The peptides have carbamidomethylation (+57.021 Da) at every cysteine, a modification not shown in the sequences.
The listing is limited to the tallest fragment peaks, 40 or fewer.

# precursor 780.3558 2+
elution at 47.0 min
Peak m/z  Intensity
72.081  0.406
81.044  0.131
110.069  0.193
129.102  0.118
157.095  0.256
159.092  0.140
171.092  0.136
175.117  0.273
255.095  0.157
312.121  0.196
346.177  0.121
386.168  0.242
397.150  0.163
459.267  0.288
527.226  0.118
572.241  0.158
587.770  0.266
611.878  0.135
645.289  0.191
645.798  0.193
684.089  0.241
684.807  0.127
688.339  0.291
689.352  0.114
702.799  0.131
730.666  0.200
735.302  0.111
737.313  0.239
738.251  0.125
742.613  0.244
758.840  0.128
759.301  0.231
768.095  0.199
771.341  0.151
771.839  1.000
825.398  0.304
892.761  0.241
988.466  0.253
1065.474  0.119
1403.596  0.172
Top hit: GVNDWYHNDLGNR - 0.99
Modifications: none; Calculated monoisotopic mass: 1558.6913 Da; Share of listed intensity explained: 58%; Observed mass: 1558.697 Da; Stretches of unproven order: G1-V2, N8-D9, G11-N12
Fragment ions: y1 = 175.12; y3 = 346.18; y4 = 459.27; y6 = 688.34; y7 = 825.40; y8 = 988.47; y9²⁺ = 587.77; y10²⁺ = 645.29; y11 = 1403.60; b2 = 157.10; b4 = 386.17; b5 = 572.24; b6 = 735.30; a2 = 129.10; precursor-H2O²⁺ = 771.34; precursor-NH3²⁺ = 771.84; imm V = 72.08; imm H = 110.07; imm W = 159.09

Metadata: The sample analysed here came from Haloferax mediterranei ATCC 33500. Sample details: strain: R-4 (ATCC 33500); material: membrane fraction (detergent micelles); genotype: wild type; treatment: anaerobic with 50 mM nitrate (denitrifying); time: 6 days anaerobic incubation; medium: 20% salt water with 0.5% yeast extract; extract: Triton X-100 solubilised membrane proteins; method: reversed-phase peptide LC, positive ESI QTOF, Auto MS/MS. Cleaved with trypsin. Fragmentation | CID.